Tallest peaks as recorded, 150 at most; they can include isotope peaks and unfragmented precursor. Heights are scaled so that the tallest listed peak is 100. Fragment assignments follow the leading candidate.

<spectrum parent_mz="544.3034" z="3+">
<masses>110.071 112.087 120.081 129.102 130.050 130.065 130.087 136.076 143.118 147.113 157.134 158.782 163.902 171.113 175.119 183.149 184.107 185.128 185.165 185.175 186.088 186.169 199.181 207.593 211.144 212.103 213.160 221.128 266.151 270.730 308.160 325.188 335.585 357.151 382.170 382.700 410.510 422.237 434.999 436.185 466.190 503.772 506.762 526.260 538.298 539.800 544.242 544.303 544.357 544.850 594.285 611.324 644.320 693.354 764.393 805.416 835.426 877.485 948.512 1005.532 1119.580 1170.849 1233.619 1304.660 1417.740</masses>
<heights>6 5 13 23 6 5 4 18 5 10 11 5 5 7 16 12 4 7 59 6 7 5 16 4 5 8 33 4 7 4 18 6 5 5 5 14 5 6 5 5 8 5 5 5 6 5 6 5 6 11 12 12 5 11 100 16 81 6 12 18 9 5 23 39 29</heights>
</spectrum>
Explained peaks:
- 175.119: y1+ +R
- 466.190: y3+ +C(cam)M
- 594.285: y4+ +K
- 693.354: y5+ +V
- 764.393: y6+ +A
- 382.700: y6++
- 835.426: y7+ +A
- 948.512: y8+ +I
- 1005.532: y9+ +G
- 1119.580: y10+ +N
- 1233.619: y11+ +N
- 1304.660: y12+ +A
- 1417.740: y13+ +I
- 213.160: b2+ +VL
- 644.320: y12-NH3++
- 185.165: a2+
- 538.298: p-NH3+++
- 143.118: internal GI-CO
- 157.134: internal IA-CO
- 171.113: internal GI
- 185.128: internal IA
- 186.088: internal AN
- 357.151: internal ANNG
- 112.087: immonium R-NH3
- 186.169: a2+ isotope
Interpretation: VLIANNGIAAVKC(cam)MR selected as M+1
Match probability: 0.99
Also possible: none in contention
Modified residues: carbamidomethylation on C13; Theoretical neutral mass: 1628.8855 Da; Matched intensity: 63%; Bond coverage: 12 of 14

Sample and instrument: The specimen is from Homo sapiens. Sample conditions: strain: HEK293T; material: cell lysate pulldown; extract: neutravidin affinity pulldown. Cleavage enzyme: trypsin. The mass spectrometer was Orbitrap Exploris 480. These are deconvoluted peaks, so an ion of higher charge, the precursor included, can appear at its 1+ m/z.